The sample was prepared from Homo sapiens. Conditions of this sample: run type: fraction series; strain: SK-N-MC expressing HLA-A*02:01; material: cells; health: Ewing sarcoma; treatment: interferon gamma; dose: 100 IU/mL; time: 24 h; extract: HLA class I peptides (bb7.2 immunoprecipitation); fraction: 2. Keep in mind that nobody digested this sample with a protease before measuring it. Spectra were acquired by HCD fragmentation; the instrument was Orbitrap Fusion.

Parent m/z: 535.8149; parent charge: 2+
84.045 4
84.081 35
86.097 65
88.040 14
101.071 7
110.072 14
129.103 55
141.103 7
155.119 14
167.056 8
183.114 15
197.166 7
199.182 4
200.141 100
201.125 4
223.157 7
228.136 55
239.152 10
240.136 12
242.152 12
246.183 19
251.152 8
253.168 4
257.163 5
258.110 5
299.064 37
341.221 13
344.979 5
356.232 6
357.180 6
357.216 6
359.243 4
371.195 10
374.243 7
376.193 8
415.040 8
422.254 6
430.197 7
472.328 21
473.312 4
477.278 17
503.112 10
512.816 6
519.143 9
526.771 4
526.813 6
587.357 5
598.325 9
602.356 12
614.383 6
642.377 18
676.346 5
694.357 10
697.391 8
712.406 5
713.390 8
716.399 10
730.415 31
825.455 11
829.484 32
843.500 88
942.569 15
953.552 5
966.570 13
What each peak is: 246.183 y2, 374.243 y3, 473.312 y4, 602.356 y5, 730.415 y6, 843.500 y7, 422.254 y7^2+, 228.136 b2, 341.221 b3, 598.325 b5, 697.391 b6, 825.455 b7, 953.552 b8, 477.278 b8^2+, 356.232 y3-H2O, 357.216 y3-NH3, 712.406 y6-H2O, 713.390 y6-NH3, 200.141 a2, 526.813 p-H2O^2+, 242.152 int. IQ, 257.163 int. QK, 258.110 int. QE, 357.180 int. QEV, 371.195 int. IQE, 84.045 imm. E-H2O, 84.081 imm. K-NH3, 86.097 imm. L/I, 101.071 imm. Q
Putative peptide: NIIQEVQKV [99%]
Modified residues: none
Calculated monoisotopic mass: 1069.6132 Da
Error: +1.9 ppm
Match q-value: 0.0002
Stretches of unproven order: N1-I2